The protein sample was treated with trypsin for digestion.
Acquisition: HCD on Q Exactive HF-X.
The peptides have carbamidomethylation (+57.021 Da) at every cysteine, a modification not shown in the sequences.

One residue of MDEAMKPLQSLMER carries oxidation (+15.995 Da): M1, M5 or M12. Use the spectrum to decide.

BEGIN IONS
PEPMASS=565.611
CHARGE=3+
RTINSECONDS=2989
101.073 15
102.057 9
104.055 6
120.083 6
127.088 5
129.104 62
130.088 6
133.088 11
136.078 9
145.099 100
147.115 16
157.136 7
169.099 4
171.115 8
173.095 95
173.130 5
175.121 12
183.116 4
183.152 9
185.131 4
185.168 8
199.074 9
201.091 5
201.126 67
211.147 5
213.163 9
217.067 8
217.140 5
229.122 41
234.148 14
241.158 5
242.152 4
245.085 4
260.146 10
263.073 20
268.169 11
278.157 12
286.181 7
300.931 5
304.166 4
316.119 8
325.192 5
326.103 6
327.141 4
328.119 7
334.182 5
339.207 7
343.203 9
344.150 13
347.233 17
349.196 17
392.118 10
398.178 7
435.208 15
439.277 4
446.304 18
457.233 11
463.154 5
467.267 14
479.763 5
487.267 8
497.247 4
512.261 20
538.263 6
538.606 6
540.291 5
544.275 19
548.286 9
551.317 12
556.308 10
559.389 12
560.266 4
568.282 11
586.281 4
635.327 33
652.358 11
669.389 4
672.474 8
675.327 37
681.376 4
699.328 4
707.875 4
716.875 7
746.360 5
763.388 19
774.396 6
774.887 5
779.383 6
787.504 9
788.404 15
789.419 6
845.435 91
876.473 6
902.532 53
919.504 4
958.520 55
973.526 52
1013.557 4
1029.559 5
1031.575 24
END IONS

The fragment evidence, b2 at 263.073, b3 at 392.118 and y11(2+) at 652.358, agrees with M1 but not with M5. The ion evidence from b2 at 263.073, y5 at 635.327 and y8 at 973.526 matches a modified M1 and not a modification on M12. M1 carries the modification: M(+15.99)DEAMKPLQSLMER.

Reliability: 99%
Annotation:
101.073 → immonium Q
102.057 → immonium E
104.055 → immonium M
175.121 → y1
199.074 → b2-64
263.073 → b2
304.166 → y2
328.119 → b3-64
392.118 → b3
435.208 → y3
463.154 → b4
487.267 → y8(2+)
544.275 → precursor-64(3+)
551.317 → y9(2+)
635.327 → y5
652.358 → y11(2+)
707.875 → y12-18(2+)
716.875 → y12(2+)
746.360 → y6-17
763.388 → y6
774.396 → y13(2+)
876.473 → y7
973.526 → y8
Likely also present: TALGIYYAMK, 2+, precursor 565.81. Ions: y1 147.115, b2 173.095, y2 278.157, b3 286.181, b4 343.203, y3 349.196, y4 512.261, y5 675.327, y7 845.435, y8 958.520, y9 1029.559